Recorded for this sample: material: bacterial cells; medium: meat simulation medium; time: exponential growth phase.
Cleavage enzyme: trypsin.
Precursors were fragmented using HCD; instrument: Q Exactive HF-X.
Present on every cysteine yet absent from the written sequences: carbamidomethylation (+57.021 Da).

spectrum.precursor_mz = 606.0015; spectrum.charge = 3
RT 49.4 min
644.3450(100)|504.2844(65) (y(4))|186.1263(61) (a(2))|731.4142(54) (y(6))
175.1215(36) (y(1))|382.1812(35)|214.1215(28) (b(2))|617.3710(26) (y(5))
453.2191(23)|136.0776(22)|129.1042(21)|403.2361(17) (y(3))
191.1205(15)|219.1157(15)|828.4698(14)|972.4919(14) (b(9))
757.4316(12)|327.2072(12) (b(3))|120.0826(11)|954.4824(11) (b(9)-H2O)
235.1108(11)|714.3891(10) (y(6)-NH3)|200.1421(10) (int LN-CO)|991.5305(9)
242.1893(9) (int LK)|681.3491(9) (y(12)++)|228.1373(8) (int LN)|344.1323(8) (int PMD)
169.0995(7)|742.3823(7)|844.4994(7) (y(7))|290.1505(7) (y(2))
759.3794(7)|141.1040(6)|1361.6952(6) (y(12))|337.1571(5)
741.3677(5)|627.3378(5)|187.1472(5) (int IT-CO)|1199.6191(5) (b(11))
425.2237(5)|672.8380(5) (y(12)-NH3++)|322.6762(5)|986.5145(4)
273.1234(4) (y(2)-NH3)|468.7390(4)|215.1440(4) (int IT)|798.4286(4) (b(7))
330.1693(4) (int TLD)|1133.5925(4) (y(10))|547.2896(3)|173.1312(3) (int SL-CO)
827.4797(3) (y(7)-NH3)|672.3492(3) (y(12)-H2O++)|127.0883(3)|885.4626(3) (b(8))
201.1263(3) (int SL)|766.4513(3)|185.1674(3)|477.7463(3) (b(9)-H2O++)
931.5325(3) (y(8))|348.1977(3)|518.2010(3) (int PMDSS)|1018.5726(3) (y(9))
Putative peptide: NVLKPMDSSLNITLDR
Confidence: 0.99
Competing matches: none in contention
Share of listed intensity explained: 56% | Bond coverage: 13 of 15 | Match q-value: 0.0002 | From protein: Phenylalanine--tRNA ligase beta subunit (pheT, A0AAW8RFV6) | Species: Carnobacterium divergens | Precursor neutral mass: 1814.983 Da | Stretches of unproven order: N1-V2, P5-M6
Likely also present: AFYAIPGSLDR/2 at m/z 605.33, with b(2) 219.1157, b(3) 382.1812, b(4) 453.2191, y(5) 547.2896, y(6) 644.3450, y(7) 757.4316, y(8) 828.4698, y(9) 991.5305